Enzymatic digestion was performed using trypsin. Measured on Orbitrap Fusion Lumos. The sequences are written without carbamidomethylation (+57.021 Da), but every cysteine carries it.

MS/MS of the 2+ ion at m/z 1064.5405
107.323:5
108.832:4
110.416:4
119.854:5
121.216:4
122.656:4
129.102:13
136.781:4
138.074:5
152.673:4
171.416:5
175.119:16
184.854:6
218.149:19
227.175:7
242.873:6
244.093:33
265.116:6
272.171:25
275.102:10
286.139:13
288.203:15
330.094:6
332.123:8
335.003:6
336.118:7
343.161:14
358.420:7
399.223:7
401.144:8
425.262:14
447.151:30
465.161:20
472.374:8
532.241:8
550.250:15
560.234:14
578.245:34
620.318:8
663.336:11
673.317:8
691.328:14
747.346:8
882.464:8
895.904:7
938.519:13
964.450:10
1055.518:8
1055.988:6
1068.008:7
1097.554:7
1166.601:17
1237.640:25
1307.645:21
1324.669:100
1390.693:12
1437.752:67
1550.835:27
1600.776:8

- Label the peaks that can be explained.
  1324.669	y12
1437.752	y13
578.245	b5
447.151	b4-H2O
1550.835	y14
1237.640	y11
1307.645	y12-NH3
465.161	b4
1166.601	y10
175.119	y1
288.203	y2
550.250	a5
425.262	y3
691.328	b6
560.234	b5-H2O
938.519	y8
286.139	int(GDI)
663.336	a6
275.102	b2-H2O
332.123	b3-H2O
673.317	b6-H2O
227.175	int(II)
399.223	int(GDII)
336.118	int(YGD)
265.116	a2

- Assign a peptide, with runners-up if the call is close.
  EYGDIIISANNNGQTLHLR
Reliability: confident